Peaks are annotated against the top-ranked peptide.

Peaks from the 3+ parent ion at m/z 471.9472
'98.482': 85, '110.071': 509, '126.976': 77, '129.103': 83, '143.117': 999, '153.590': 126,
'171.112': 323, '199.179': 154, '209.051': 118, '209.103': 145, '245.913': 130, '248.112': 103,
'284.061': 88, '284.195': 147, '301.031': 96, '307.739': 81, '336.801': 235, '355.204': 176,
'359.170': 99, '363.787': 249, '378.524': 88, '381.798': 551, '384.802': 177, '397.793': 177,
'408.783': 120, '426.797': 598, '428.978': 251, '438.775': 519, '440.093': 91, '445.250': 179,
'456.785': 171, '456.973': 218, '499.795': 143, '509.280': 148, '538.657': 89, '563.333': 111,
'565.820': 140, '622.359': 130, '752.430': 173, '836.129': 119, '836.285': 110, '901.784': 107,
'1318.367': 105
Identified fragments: 355.204 = y(3) +HAK; 752.430 = y(7); 445.250 = y(8)(2+) +H; 509.280 = y(10)(2+) +GA; 565.820 = y(11)(2+) +L; 622.359 = y(12)(2+) +L; 171.112 = b(2) +AV; 284.195 = b(3) +L; 129.103 = y(1)-H2O; 143.117 = a(2); 110.071 = Imm-H
Peptide call: AVLLGAHAVLNHAK (0.90)
Chemical formula: C64H108N20O16
Mass error: -3.8 ppm
Matched intensity: 35%
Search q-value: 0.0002
Source protein: Putative NAD-dependent alcohol dehydrogenase (NITMOv2_1733, A0A0K2GB28)
Location: 207-220
Measured neutral mass: 1412.820 Da
Order taken from the database: A1-V2, G5-A6, A8-N11, H12-K14

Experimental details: The sample was sourced from Nitrospira moscoviensis. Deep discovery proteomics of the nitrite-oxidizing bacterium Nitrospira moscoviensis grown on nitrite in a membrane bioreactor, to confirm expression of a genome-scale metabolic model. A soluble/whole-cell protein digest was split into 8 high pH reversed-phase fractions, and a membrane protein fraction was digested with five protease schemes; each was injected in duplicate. Digest: trypsin. Measured on Q Exactive.